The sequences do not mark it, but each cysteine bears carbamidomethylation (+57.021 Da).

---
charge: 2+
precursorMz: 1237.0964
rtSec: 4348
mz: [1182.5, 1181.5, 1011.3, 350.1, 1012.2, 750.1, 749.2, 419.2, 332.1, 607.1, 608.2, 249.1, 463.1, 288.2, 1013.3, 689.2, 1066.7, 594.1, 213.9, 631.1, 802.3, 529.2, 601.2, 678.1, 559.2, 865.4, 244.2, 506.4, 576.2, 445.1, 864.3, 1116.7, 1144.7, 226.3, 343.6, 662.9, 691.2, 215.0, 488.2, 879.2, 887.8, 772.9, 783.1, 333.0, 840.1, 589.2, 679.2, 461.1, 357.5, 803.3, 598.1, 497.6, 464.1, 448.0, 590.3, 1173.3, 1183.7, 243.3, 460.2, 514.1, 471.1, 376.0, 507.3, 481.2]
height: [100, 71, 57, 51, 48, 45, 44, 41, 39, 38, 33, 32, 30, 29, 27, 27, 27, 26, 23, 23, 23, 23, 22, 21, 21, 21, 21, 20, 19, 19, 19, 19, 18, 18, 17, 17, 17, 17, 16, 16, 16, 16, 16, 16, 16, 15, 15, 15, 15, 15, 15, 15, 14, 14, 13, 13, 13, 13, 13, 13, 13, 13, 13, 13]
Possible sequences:
* TM(ox)TLMNELNDLGIFDAATSMLR	99%
Mods: oxidation on M2
Precursor error: +3.4 ppm
Share of listed intensity explained: 39%
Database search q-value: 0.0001
Protein's organism: Bacillus subtilis
Measured neutral mass: 2472.178 Da
Stretches of unproven order: T1-M2, N6-L11, G12-I13, L21-R22
Fragment matches: 249.1 b2+, 288.2 y2+, 332.1 b3-H2O+, 350.1 b3+, 419.2 y3+, 445.1 b4-H2O+, 463.1 b4+, 488.2 y4-H2O+, 506.4 y4+, 576.2 b5-H2O+, 589.2 y5-H2O+, 594.1 b5+, 607.1 y5+, 678.1 y6+, 691.2 b6-NH3+, 749.2 y7+, 864.3 y8+, 1011.3 y9+, 1181.5 y11+

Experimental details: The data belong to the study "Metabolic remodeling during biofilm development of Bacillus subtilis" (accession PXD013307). Sample source (organism): Bacillus subtilis subsp. subtilis NCIB 3610 = ATCC 6051 = DSM 10. Sample details: strain: NCIB 3610; material: pellicle biofilm cells; time: 28 h. Protein digestion was performed with trypsin. The fragments were produced by HCD. Expect fragment mass errors of up to 0.5 m/z.